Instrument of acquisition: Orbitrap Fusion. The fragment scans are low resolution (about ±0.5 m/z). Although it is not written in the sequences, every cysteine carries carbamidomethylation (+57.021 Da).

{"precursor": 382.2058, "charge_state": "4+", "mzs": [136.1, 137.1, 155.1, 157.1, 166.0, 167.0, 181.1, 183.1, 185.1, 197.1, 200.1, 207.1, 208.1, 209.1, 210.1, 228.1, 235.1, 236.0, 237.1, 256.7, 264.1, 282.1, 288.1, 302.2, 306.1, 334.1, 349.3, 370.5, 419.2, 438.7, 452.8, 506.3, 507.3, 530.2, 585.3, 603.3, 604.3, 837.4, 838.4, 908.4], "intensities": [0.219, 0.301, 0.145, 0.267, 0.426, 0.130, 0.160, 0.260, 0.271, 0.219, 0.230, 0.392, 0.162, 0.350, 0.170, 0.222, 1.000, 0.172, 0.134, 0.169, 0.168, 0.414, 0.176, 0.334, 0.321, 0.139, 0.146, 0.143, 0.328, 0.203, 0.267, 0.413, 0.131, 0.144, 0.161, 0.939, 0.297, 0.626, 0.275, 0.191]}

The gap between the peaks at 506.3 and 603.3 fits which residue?
The gap comes to 97.0. The residue that fits is proline (P), residue mass 97.1.

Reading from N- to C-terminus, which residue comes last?
Arginine (R).

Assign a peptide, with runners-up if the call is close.
AQLAPHAPHPSHPR(+10)
Assignment confidence: high

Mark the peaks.
b_3++ 157.1
b_2-NH3 183.1
y_1 185.1
b_2 200.1
y_2-H2O 264.1
y_2 282.1
y_5++ 302.2
y_9+++ 349.3
y_3 419.2
y_4 506.3
y_4 isotope 507.3
y_5-H2O 585.3
y_5 603.3
y_5 isotope 604.3
y_7 837.4
y_7 isotope 838.4
y_8 908.4